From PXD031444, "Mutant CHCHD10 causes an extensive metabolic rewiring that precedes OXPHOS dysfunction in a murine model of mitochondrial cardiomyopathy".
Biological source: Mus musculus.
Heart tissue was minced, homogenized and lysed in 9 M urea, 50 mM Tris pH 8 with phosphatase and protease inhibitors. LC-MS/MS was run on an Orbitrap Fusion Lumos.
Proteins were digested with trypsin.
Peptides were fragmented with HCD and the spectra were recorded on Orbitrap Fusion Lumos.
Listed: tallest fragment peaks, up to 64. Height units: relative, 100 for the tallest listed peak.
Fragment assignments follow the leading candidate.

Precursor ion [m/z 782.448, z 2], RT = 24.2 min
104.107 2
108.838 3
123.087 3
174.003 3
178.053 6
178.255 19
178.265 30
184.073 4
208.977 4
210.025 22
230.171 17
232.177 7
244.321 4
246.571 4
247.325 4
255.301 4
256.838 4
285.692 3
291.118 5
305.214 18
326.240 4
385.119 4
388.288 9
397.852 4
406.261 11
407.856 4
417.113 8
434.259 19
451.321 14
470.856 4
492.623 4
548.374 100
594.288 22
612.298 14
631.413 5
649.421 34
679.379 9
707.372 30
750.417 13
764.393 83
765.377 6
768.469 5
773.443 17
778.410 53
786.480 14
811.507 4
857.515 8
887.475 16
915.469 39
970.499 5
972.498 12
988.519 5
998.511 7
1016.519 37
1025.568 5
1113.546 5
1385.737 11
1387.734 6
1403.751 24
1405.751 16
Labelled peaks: 451.32 -> y1 | 548.37 -> y2 | 649.42 -> y3 | 786.48 -> y4 | 857.52 -> y5 | 434.26 -> b1 | 594.29 -> b2 | 707.37 -> b3 | 778.41 -> b4 | 915.47 -> b5 | 1016.52 -> b6 | 631.41 -> y3-18 | 768.47 -> y4-18 | 998.51 -> b6-18 | 406.26 -> a1 | 679.38 -> a3 | 750.42 -> a4 | 887.48 -> a5 | 988.52 -> a6 | 773.44 -> precursor-18^2 | 305.21 -> whole tag
Possible identities:
1. [+304.2071]-EC[+57.0215]LAHTPK[+304.2071] | high, 99%
Chemical formula: C56[13C]14H116N14[15N]4O19S | Source protein: Glutathione S-transferase omega-1 (Gsto1, O09131) | Position in protein: 190-197 | Neutral mass: 1562.881 Da